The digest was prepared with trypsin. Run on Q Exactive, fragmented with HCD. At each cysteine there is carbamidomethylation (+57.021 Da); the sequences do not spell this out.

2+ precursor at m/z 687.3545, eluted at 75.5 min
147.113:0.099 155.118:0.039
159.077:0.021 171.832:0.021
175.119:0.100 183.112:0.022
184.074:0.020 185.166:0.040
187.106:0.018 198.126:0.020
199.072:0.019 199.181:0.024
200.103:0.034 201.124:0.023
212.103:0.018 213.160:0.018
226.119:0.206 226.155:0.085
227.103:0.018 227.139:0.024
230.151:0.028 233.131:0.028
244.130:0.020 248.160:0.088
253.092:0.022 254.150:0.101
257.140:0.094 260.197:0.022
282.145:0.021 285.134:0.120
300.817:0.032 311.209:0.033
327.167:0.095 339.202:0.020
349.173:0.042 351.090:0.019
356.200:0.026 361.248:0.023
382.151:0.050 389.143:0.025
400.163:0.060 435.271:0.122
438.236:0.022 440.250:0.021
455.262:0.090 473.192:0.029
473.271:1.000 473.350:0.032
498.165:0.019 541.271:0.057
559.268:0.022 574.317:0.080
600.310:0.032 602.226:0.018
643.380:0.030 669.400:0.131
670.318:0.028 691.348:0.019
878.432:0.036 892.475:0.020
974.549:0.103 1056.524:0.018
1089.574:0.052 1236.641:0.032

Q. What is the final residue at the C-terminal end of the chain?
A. Lysine [K].

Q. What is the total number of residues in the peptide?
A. It contains 12 residues.

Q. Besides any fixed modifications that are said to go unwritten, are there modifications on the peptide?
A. Negative.

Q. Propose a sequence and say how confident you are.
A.
* HFDPSTSLQTIK (confidence 0.99)

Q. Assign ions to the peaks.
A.
y1: 147.113
a2: 257.140
y2: 260.197
b2: 285.134
y3: 361.248
b3-H2O: 382.151
b3: 400.163
y9: 974.549
y10: 1089.574
y11: 1236.641

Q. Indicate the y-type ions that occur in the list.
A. y1, y2, y3, y9, y10 and y11.

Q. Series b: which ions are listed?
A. b2 and b3.

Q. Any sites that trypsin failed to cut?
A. None.